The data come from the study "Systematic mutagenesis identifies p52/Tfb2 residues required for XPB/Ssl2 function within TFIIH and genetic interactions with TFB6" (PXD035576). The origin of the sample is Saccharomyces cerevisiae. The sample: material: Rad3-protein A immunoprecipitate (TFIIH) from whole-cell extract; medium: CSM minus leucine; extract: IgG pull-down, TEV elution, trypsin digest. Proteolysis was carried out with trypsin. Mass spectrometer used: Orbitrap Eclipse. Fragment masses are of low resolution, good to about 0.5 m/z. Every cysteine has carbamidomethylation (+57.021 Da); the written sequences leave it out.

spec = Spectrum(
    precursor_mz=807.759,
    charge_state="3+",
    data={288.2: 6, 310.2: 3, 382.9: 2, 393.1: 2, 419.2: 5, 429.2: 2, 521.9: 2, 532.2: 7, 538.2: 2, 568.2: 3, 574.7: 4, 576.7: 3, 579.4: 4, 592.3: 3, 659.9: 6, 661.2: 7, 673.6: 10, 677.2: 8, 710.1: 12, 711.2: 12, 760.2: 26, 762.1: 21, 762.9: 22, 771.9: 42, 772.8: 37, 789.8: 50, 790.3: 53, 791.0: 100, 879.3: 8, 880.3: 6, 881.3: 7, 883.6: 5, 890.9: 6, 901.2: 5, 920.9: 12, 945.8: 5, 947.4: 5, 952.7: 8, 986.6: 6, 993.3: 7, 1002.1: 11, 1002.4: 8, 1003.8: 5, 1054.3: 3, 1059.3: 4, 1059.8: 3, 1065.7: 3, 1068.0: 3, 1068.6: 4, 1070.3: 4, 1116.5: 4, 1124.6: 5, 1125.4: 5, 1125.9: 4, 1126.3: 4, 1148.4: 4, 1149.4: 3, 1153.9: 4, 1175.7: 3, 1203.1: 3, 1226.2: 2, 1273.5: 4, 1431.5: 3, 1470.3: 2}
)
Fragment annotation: y2 at 288.2 | y3 at 419.2 | y4 at 532.2 | y10^2 at 574.7 | y5 at 661.2 | a7 at 760.2 | b14-H2O^2 at 762.9 | b14^2 at 771.9 | y7 at 879.3 | b8 at 901.2 | b18^2 at 1002.1 | y10 at 1148.4 | b11 at 1273.5
Top candidate: HYTSAIDIWSVGVIFAELMLR (90%)
Chemical formula: C113H173N27O30S; Calculated mass: 2420.2562 Da; Share of listed intensity explained: 24%; Protein match: Serine/threonine-protein kinase KIN28 (KIN28, P06242); Organism: Saccharomyces cerevisiae